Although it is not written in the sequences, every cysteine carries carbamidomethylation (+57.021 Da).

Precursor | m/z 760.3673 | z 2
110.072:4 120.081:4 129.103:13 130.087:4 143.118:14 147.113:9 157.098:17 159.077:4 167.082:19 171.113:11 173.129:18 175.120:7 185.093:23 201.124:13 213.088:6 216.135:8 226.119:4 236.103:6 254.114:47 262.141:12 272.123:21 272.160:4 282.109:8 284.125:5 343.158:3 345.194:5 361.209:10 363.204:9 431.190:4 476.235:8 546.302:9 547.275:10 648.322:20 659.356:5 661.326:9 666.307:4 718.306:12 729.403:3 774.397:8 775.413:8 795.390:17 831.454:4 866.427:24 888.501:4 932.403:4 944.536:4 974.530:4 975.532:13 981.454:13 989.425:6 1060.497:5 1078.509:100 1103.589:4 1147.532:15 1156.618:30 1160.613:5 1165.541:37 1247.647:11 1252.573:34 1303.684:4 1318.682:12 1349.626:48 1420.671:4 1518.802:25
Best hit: VAPSSPDAFTADVDK - very strong, 99%
Modifications: none | Mass error: -0.1 ppm | Backbone bonds with an ion: 14 of 14 | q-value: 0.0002 | From protein: Disulfide bond formation protein D (bdbD2, A0ABY3Z9U1) | Residues: 262-276 | Residues whose order the peaks leave open: none
Peaks accounted for: y10 at 1078.509, y13 at 1349.626, int. PSS-H2O at 254.114, y11 at 1165.541, y12 at 1252.573, y8 at 866.427, int. PS at 185.093, int. PSS at 272.123, y6 at 648.322, int. PS-H2O at 167.082, y7 at 795.390, int. PS-CO at 157.098, y11-H2O at 1147.532, a2 at 143.118, y9 at 981.454, y1-H2O at 129.103, y2 at 262.141, b2 at 171.113, y5 at 547.275, y3 at 361.209, y1 at 147.113, y4 at 476.235, int. PD at 213.088, int. PDA at 284.125, y10-H2O at 1060.497, y14 at 1420.671, y13-H2O++ at 666.307, y1-NH3 at 130.087, imm(F) at 120.081

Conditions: Species of origin: Streptomyces rimosus subsp. rimosus. Recorded for this sample: material: cells. Cleavage enzyme: trypsin. Mass spectrometer: Q Exactive HF. The software merged each recognised isotope cluster into one peak at charge 1.